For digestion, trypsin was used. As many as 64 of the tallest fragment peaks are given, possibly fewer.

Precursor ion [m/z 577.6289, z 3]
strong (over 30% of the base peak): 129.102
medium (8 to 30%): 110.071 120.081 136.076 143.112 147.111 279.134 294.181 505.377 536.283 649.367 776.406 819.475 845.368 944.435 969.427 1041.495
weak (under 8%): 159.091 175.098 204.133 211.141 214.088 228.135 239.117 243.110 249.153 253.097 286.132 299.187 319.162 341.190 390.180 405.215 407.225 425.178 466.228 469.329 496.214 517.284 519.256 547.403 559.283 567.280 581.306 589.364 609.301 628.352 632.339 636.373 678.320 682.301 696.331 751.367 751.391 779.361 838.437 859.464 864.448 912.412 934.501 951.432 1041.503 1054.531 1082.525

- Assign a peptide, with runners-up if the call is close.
  IATHDASTN[+0.9840]GLINQFK
Reliability: confident

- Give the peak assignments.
  147.111: y1; 294.181: y2; 536.283: y4; 649.367: y5; 819.475: y7; 934.501: y8; 609.301: b6; 696.331: b7; 912.412: b9; 969.427: b10; 129.102: y1-18; 405.215: y3-17; 519.256: y4-17; 632.339: y5-17; 678.320: b7-18; 779.361: b8-18; 581.306: a6; 390.180: int. NQF; 425.178: int. ATHD; 110.071: Imm-H; 120.081: Imm-F

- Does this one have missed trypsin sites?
  Count: 0.